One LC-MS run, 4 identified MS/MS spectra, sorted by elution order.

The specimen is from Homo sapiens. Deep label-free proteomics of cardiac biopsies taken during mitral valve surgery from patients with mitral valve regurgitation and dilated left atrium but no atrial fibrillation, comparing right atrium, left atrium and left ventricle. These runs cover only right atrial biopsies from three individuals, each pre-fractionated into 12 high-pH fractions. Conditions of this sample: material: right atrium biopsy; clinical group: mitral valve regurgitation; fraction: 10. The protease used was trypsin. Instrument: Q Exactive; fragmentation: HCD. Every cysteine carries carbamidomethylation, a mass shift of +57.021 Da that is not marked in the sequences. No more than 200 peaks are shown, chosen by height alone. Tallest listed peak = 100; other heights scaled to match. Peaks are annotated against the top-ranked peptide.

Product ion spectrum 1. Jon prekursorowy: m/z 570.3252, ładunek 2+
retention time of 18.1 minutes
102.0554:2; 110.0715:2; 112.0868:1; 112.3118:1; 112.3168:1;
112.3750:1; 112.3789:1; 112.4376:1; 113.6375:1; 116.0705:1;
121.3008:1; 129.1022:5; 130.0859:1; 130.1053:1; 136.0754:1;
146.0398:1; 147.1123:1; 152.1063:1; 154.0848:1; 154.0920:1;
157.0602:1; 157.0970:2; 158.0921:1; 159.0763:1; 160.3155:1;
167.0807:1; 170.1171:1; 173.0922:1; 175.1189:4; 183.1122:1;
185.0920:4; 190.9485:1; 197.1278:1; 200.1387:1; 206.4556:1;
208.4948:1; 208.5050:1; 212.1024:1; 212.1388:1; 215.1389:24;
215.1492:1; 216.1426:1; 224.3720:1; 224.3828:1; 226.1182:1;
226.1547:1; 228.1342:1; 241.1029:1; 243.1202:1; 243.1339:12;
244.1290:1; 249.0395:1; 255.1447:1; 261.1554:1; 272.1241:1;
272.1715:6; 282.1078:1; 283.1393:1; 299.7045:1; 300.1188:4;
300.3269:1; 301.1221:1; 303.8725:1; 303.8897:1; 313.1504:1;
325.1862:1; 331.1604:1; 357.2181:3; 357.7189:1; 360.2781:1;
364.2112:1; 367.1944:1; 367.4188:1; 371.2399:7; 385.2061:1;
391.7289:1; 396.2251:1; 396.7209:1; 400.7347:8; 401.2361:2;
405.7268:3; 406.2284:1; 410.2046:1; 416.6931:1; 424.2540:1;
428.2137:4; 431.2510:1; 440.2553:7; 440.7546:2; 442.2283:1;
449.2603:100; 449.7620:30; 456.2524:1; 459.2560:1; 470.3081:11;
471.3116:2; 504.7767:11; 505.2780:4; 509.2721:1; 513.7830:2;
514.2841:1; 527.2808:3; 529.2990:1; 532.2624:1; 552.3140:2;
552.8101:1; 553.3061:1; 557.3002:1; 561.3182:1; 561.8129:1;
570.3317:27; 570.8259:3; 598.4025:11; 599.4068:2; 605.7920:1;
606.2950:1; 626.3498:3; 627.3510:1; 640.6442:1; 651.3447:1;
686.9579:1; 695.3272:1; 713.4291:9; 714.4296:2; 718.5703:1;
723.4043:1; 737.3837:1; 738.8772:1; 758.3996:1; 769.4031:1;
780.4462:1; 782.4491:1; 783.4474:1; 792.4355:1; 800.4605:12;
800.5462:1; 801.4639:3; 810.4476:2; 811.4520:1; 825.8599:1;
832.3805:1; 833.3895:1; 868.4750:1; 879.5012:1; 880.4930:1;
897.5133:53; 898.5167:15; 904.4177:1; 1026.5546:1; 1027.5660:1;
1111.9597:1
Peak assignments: 449.2603 y8^2; 897.5133 y8; 449.7620 y8^2 M+1; 215.1389 a2; 898.5167 y8 M+1; 243.1339 b2; 800.4605 y7; 504.7767 y9-H2O^2; 598.4025 y5; 470.3081 y4; 713.4291 y6; 400.7347 y7^2; 371.2399 y3; 440.2553 y8-H2O^2; 272.1715 y2; 300.1188 int. PSD; 505.2780 y9-H2O^2 M+1; 428.2137 int. PSDK; 175.1189 y1; 185.0920 int. PS; 801.4639 y7 M+1; 626.3498 int. PSDKVV; 527.2808 int. PSDKV; 357.2181 y6^2; 599.4068 y5 M+1; 440.7546 y8-H2O^2 M+1; 714.4296 y6 M+1; 513.7830 y9^2; 401.2361 y7^2 M+1; 471.3116 y4 M+1; 102.0554 imm(E); 157.0970 int. PS-CO; 255.1447 y2-NH3; 782.4491 y7-H2O; 216.1426 a2 M+1; 391.7289 y7-H2O^2; 244.1290 int. DK; 299.7045 y5^2; 1026.5546 y9; 197.1278 int. VP; 282.1078 int. PSD-H2O; 880.4930 y8-NH3; 514.2841 y9^2 M+1; 879.5012 y8-H2O; 331.1604 int. SDK; 357.7189 y6^2 M+1; 313.1504 int. SDK-H2O; 385.2061 b7^2; 868.4750 b8; 158.0921 y1-NH3; 561.8129 parent-NH3^2; 783.4474 y7-H2O M+1; 561.3182 parent-H2O^2; 627.3510 int. PSDKVV M+1; 301.1221 int. PSD M+1; 167.0807 int. PS-H2O; 1027.5660 y9 M+1; 769.4031 b7; 112.0868 imm(R-NH3)
Best hit: LEPSDKVVPR
Conf.: 99%

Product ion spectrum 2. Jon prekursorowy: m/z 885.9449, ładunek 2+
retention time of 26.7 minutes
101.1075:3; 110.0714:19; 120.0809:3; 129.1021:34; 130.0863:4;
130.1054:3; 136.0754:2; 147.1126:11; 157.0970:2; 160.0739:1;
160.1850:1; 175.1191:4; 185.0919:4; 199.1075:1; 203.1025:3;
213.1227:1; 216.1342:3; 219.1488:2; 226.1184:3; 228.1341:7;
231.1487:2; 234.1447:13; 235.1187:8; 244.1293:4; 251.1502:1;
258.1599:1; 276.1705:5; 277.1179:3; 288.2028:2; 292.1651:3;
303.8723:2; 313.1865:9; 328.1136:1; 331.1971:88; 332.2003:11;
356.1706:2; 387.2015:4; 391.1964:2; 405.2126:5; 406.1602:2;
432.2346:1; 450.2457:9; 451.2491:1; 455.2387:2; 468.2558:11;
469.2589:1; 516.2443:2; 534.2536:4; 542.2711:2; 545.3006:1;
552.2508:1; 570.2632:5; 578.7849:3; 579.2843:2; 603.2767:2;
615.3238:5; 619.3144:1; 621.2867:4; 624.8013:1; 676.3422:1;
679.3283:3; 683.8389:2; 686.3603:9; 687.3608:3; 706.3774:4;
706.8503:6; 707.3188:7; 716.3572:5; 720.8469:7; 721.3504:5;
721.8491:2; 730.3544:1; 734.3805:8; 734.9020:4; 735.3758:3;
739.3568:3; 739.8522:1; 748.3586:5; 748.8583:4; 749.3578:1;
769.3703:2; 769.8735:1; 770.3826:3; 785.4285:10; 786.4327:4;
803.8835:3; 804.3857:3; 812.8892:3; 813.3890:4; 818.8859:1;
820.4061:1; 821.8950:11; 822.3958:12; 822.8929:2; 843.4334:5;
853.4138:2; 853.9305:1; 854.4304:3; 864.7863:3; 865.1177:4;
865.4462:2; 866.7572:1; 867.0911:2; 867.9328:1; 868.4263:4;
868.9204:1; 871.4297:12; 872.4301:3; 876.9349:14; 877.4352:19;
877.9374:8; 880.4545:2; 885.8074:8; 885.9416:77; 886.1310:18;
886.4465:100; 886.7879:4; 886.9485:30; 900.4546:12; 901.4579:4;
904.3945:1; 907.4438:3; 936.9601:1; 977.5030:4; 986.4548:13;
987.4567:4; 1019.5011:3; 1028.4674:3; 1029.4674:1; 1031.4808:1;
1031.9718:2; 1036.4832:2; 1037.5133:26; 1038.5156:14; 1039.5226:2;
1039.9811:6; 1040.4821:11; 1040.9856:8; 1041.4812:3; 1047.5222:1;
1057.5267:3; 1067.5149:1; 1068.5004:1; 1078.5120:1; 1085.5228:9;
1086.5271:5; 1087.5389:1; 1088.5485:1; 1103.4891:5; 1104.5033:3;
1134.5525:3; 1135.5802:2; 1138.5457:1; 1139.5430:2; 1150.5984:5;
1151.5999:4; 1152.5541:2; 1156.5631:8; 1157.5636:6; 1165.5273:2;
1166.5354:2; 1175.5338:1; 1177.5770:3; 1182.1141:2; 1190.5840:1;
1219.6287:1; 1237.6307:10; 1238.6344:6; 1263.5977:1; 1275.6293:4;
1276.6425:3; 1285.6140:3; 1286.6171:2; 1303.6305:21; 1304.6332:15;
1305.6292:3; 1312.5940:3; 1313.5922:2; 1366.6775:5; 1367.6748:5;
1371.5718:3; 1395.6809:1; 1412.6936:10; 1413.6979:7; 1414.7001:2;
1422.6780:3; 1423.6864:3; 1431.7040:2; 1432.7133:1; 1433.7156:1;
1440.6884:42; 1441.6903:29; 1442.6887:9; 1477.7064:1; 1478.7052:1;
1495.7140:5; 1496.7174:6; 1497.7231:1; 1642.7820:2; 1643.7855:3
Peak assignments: 886.4465 parent^2 M+1; 331.1971 y3; 885.9416 parent^2; 1440.6884 b12; 129.1021 y1-H2O; 886.9485 parent^2 M+2; 1441.6903 b12 M+1; 1037.5133 y9; 1303.6305 b11; 110.0714 imm(H); 877.4352 parent-NH3^2; 1304.6332 b11 M+1; 876.9349 parent-H2O^2; 1038.5156 y9 M+1; 986.4548 b8; 234.1447 y2; 900.4546 y8; 871.4297 b7; 822.3958 y14^2 M+1; 821.8950 y14^2; 147.1126 y1; 468.2558 y4; 332.2003 y3 M+1; 785.4285 y7; 1237.6307 y11; 1412.6936 a12; 313.1865 y3-H2O; 686.3603 y6; 1442.6887 b12 M+2; 1085.5228 b9; 450.2457 y4-H2O; 1156.5631 b10; 235.1187 int. HP; 877.9374 parent-NH3^2 M+1; 720.8469 b12^2; 1413.6979 a12 M+1; 1238.6344 y11 M+1; 1496.7174 y13 M+1; 1157.5636 b10 M+1; 1366.6775 y12; 615.3238 y5; 716.3572 b6-H2O; 1150.5984 y10; 1495.7140 y13; 721.3504 b12^2 M+1; 1086.5271 b9 M+1; 1367.6748 y12 M+1; 843.4334 a7; 276.1705 b2; 405.2126 b3; 748.3586 y13^2; 387.2015 b3-H2O; 1275.6293 a11; 621.2867 b5; 534.2536 b4; 901.4579 y8 M+1; 813.3890 y14-NH3^2; 987.4567 b8 M+1; 185.0919 int. PS; 130.0863 y1-NH3; 1151.5999 y10 M+1; 748.8583 y13^2 M+1; 786.4327 y7 M+1; 1019.5011 y9-H2O; 578.7849 b10^2; 804.3857 b14-H2O^2 M+1; 1423.6864 b12-H2O M+1; 812.8892 b14^2; 120.0809 imm(F); 872.4301 b7 M+1; 739.3568 y13-H2O^2; 1422.6780 b12-H2O; 1305.6292 b11 M+2; 216.1342 y2-H2O; 1057.5267 a9; 1643.7855 y14 M+1; 687.3608 y6 M+1; 1285.6140 b11-H2O; 1276.6425 a11 M+1; 803.8835 b14-H2O^2; 277.1179 int. FE; 101.1075 a1; 130.1054 y1-H2O M+1; 822.8929 y14^2 M+2; 406.1602 int. FEE; 356.1706 int. AFH; 603.2767 b5-H2O; 1414.7001 a12 M+2; 455.2387 int. VAFH; 1039.5226 y9 M+2; 853.4138 b7-H2O; 721.8491 b12^2 M+2; 157.0970 int. PS-CO; 1139.5430 b10-NH3; 1642.7820 y14; 1286.6171 b11-H2O M+1; 683.8389 y12^2; 516.2443 b4-H2O; 769.3703 b13^2; 579.2843 b10^2 M+1; 619.3144 y11^2; 739.8522 y13-H2O^2 M+1; 1067.5149 b9-H2O; 469.2589 y4 M+1; 251.1502 int. IH; 258.1599 b2-H2O; 1087.5389 b9 M+2; 1138.5457 b10-H2O; 1068.5004 b9-NH3; 1497.7231 y13 M+2; 451.2491 y4-H2O M+1; 1478.7052 y13-H2O M+1; 1477.7064 y13-H2O; 749.3578 y13^2 M+2; 1219.6287 y11-H2O; 769.8735 b13^2 M+1; 1088.5485 b9 M+3
Best hit: KFEESIHDVAFHPSK
Conf.: 99%

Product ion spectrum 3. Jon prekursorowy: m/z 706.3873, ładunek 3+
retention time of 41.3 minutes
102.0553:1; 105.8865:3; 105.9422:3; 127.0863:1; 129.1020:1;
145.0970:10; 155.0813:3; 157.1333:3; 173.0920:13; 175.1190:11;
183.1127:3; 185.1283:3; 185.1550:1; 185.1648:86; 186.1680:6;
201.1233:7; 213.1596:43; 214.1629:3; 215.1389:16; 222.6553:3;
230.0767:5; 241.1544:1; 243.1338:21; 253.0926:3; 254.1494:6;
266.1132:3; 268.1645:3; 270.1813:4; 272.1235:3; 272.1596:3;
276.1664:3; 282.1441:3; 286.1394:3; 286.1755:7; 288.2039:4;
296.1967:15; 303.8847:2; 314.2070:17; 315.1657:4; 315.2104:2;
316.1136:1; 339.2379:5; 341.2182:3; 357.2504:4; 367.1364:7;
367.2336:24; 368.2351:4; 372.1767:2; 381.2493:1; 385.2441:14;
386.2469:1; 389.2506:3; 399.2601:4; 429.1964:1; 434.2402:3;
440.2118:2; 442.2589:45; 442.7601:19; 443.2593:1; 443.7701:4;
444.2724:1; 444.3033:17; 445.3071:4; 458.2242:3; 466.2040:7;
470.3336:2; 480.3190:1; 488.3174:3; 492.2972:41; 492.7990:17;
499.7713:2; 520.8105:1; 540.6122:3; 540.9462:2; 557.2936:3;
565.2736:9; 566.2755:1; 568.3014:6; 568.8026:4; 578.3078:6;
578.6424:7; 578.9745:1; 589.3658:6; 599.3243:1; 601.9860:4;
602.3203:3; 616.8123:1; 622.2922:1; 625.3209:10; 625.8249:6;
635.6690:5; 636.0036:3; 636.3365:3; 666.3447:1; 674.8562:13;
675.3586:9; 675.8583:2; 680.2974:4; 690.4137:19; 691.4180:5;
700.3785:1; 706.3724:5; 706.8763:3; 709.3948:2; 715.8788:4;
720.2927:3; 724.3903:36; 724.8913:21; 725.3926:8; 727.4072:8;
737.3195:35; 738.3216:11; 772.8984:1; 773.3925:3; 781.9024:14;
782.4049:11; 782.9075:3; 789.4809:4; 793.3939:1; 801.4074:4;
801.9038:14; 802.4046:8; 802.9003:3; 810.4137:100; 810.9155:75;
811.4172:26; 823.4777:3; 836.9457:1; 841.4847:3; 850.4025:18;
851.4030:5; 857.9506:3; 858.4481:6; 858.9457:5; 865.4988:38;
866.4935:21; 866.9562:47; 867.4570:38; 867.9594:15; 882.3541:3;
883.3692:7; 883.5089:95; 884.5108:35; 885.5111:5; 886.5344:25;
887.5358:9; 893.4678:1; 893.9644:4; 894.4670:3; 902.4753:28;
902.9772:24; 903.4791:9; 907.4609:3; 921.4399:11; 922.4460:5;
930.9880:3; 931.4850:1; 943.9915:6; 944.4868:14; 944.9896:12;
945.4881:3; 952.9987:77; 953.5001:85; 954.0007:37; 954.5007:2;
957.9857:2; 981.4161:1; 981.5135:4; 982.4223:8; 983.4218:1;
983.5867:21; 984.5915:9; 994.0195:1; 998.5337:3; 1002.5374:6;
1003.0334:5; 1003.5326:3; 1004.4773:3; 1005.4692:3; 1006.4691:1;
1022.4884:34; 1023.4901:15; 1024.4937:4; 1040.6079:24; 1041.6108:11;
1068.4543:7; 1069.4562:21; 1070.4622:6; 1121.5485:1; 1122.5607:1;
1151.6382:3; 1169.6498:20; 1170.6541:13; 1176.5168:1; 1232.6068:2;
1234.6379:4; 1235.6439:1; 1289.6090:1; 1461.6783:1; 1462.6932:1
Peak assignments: 810.4137 y15^2; 883.5089 y8; 185.1648 a2; 953.5001 y18^2 M+1; 952.9987 y18^2; 810.9155 y15^2 M+1; 866.9562 y16^2; 442.2589 y8^2; 213.1596 b2; 865.4988 y8-H2O; 867.4570 y16^2 M+1; 954.0007 y18^2 M+2; 724.3903 y13^2; 884.5108 y8 M+1; 902.4753 y17^2; 811.4172 y15^2 M+2; 902.9772 y17^2 M+1; 367.2336 b4-H2O; 724.8913 y13^2 M+1; 442.7601 y8^2 M+1; 444.3033 y3; 314.2070 b3; 867.9594 y16^2 M+2; 296.1967 b3-H2O; 385.2441 b4; 944.4868 y18-NH3^2; 801.9038 y15-NH3^2; 781.9024 y14^2; 674.8562 y12^2; 173.0920 int. TA; 944.9896 y18-NH3^2 M+1; 782.4049 y14^2 M+1; 175.1190 y1; 625.3209 y11^2; 145.0970 int. TA-CO; 903.4791 y17^2 M+2; 675.3586 y12^2 M+1; 725.3926 y13^2 M+2; 802.4046 y15-NH3^2 M+1; 286.1755 int. TAI; 367.1364 int. NHD; 466.2040 int. VNHD; 201.1233 int. VT; 568.3014 y10^2; 858.4481 y16-NH3^2; 186.1680 a2 M+1; 625.8249 y11^2 M+1; 943.9915 y18-H2O^2; 1002.5374 y19^2; 254.1494 int. VTA-H2O; 1003.0334 y19^2 M+1; 635.6690 y18^3; 885.5111 y8 M+2; 858.9457 y16-NH3^2 M+1; 357.2504 a4; 1234.6379 b12; 368.2351 b4-H2O M+1; 715.8788 y13-NH3^2; 288.2039 y2; 893.9644 y17-NH3^2; 601.9860 y17^3; 568.8026 y10^2 M+1; 981.5135 y9-NH3; 445.3071 y3 M+1; 801.4074 y15-H2O^2; 636.3365 y18^3 M+2; 782.9075 y14^2 M+2; 272.1596 int. VTA; 214.1629 b2 M+1; 636.0036 y18^3 M+1; 998.5337 y9; 157.1333 int. AI-CO; 945.4881 y18-NH3^2 M+2; 183.1127 int. VT-H2O; 286.1394 int. IGD; 222.6553 y3^2; 253.0926 int. HD; 802.9003 y15-NH3^2 M+2; 602.3203 y17^3 M+1; 1003.5326 y19^2 M+2; 894.4670 y17-NH3^2 M+1; 857.9506 y16-H2O^2; 268.1645 int. PAV; 272.1235 int. GDV; 773.3925 y14-NH3^2; 155.0813 int. TA-H2O; 185.1283 int. AI; 315.2104 b3 M+1; 954.5007 y18^2 M+3; 675.8583 y12^2 M+2; 440.2118 int. PAVGD; 499.7713 y9^2; 1232.6068 y11-NH3; 480.3190 b5-H2O; 893.4678 y17-H2O^2; 443.2593 y8^2 M+2; 666.3447 b13^2; 599.3243 y5-NH3; 700.3785 parent-H2O^3; 386.2469 b4 M+1; 994.0195 y19-NH3^2; 772.8984 y14-H2O^2; 616.8123 y11-NH3^2; 1235.6439 b12 M+1
Best hit: LVTAIGDVVNHDPAVGDRLR
Conf.: 99%
Likely interfering peptide: LEEGPPVTTVLTR, charge 2, m/z 706.39; its peaks: 243.1338 b2; 276.1664 y2; 372.1767 b3; 389.2506 y3; 429.1964 b4; 488.3174 y4; 589.3658 y5; 690.4137 y6; 789.4809 y7; 886.5344 y8; 983.5867 y9; 1040.6079 y10; 1169.6498 y11

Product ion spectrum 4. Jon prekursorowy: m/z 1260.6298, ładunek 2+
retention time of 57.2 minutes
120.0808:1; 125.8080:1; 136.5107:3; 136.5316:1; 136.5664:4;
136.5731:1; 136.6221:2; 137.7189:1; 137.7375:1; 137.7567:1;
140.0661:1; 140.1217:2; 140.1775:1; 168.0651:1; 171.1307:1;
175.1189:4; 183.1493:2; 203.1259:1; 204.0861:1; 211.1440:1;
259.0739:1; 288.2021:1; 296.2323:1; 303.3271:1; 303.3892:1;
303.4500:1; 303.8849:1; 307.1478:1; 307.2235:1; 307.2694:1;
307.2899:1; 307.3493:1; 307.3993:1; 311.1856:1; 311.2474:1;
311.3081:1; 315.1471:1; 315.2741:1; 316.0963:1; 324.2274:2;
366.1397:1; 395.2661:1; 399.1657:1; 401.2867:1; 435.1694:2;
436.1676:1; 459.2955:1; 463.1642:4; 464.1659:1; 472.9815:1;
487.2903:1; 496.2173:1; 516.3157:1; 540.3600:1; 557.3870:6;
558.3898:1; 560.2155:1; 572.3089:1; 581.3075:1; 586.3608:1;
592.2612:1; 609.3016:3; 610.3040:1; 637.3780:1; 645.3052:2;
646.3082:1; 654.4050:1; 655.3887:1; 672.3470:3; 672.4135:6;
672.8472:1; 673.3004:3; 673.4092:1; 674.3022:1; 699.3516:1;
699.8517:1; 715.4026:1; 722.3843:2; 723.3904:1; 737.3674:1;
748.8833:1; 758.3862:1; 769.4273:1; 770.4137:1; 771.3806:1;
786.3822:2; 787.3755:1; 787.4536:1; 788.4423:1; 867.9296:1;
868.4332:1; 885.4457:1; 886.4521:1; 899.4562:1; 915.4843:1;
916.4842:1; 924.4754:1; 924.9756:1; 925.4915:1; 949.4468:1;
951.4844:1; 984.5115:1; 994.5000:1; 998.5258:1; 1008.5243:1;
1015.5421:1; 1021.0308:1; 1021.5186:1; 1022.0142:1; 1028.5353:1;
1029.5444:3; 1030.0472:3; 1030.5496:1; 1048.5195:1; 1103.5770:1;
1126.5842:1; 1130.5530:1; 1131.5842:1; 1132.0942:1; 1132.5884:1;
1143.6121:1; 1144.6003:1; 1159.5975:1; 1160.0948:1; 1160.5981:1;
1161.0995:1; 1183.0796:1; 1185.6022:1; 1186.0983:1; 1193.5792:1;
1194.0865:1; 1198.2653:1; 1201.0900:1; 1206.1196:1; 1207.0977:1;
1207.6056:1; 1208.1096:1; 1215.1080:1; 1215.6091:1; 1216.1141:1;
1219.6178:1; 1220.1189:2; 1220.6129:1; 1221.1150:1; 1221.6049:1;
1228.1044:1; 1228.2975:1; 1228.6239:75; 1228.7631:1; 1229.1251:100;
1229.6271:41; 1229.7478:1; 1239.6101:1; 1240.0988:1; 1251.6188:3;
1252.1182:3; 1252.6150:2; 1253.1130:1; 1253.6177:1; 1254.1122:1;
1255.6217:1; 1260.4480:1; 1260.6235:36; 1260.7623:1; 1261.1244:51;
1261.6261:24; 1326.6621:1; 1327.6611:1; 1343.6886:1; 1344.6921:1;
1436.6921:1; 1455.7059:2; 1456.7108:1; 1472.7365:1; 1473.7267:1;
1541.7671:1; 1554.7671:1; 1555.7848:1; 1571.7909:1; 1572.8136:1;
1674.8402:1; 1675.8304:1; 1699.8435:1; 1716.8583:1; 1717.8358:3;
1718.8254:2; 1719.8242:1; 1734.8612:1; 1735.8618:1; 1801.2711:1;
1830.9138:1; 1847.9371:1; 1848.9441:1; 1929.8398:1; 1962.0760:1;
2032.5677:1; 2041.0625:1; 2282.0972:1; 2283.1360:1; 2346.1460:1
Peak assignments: 1229.1251 parent-CH4SO^2 M+1; 1228.6239 parent-CH4SO^2; 1261.1244 parent^2 M+1; 1229.6271 parent-CH4SO^2 M+2; 1260.6235 parent^2; 1261.6261 parent^2 M+2; 672.4135 y5; 557.3870 y4; 175.1189 y1; 463.1642 b4; 1029.5444 y17^2; 672.3470 y11^2; 1030.0472 y17^2 M+1; 1252.1182 parent-H2O^2 M+1; 673.3004 b6; 609.3016 b6-CH4SO; 1717.8358 y14-NH3; 1251.6188 parent-H2O^2; 786.3822 b7; 722.3843 b7-CH4SO; 1252.6150 parent-H2O^2 M+2; 435.1694 a4; 645.3052 a6; 324.2274 int. PLI; 1718.8254 y14-NH3 M+1; 1455.7059 y12-NH3; 1143.6121 y9; 672.8472 y11^2 M+1; 316.0963 b3; 1343.6886 y11; 401.2867 y3; 654.4050 y5-H2O; 1030.5496 y17^2 M+2; 1554.7671 y13-NH3; 1132.0942 y19^2 M+1; 1253.1130 parent-H2O^2 M+3; 885.4457 b8-CH4SO; 558.3898 y4 M+1; 1326.6621 y11-NH3; 560.2155 b5; 1126.5842 y9-NH3; 674.3022 b6 M+1; 867.9296 y14^2; 399.1657 b4-CH4SO; 1131.5842 y19^2; 949.4468 b8; 1734.8612 y14; 1255.6217 y10-NH3; 496.2173 b5-CH4SO; 1830.9138 y15-NH3; 655.3887 y5-NH3; 899.4562 y7-NH3; 1327.6611 y11-NH3 M+1; 1735.8618 y14 M+1; 1472.7365 y12; 868.4332 y14^2 M+1; 715.4026 int. PLIYVE; 487.2903 int. PLIY; 723.3904 b7-CH4SO M+1; 769.4273 y6-H2O; 984.5115 b9-CH4SO; 1344.6921 y11 M+1; 1456.7108 y12-NH3 M+1; 540.3600 y4-NH3; 924.4754 y15^2; 586.3608 int. PLIYV; 610.3040 b6-CH4SO M+1; 1847.9371 y15; 924.9756 y15^2 M+1; 120.0808 imm(F); 464.1659 b4 M+1; 1132.5884 y19^2 M+2; 770.4137 y6-NH3; 1021.0308 y17-NH3^2; 1571.7909 y13; 646.3082 a6 M+1; 1048.5195 b9; 1848.9441 y15 M+1; 259.0739 b2; 758.3862 a7; 998.5258 y8-NH3; 2346.1460 b20; 916.4842 y7; 1716.8583 y14-H2O; 886.4521 b8-CH4SO M+1; 1719.8242 y14-NH3 M+2; 2041.0625 y17-NH3; 1015.5421 y8; 288.2021 y2
Best hit: [Gln->pyro-Glu]-QM[Oxidation]GFPLIYVEAEQVEDDRLLR
Conf.: 99%